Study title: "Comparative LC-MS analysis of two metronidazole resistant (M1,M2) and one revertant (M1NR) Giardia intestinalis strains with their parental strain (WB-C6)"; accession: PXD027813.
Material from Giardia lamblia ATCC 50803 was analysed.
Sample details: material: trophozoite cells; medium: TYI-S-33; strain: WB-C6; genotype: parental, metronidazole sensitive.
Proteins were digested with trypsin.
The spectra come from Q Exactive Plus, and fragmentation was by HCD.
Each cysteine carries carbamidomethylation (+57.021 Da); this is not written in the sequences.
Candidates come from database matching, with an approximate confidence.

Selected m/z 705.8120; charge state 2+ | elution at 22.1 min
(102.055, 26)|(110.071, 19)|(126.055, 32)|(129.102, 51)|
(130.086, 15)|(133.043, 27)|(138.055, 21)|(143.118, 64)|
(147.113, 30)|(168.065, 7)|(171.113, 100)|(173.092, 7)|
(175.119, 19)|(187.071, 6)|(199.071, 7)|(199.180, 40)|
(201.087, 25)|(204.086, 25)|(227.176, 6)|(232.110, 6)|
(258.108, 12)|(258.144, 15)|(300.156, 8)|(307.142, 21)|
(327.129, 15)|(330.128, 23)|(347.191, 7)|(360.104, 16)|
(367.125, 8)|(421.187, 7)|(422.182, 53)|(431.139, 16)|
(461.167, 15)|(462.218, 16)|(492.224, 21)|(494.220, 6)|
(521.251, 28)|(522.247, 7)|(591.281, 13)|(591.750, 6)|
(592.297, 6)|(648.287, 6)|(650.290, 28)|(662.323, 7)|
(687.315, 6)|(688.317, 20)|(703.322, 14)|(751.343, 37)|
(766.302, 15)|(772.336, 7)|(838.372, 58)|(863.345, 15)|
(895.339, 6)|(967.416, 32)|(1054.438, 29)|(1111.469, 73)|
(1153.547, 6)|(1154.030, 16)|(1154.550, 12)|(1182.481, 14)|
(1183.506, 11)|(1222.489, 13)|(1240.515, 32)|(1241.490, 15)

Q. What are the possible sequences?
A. VAEGSESTEVSCR (confident, 99%)

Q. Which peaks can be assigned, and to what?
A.
y1: 175.119
y3: 422.182
y4: 521.251
y5: 650.290
y6: 751.343
y7: 838.372
y8: 967.416
y9: 1054.438
y10: 1111.469
y11: 1240.515
b2: 171.113
b3: 300.156
y11-H2O: 1222.489
a2: 143.118
int. AE-CO: 173.092
int. EG: 187.071
int. AE: 201.087
int. AEG: 258.108
imm E: 102.055
imm C(cam): 133.043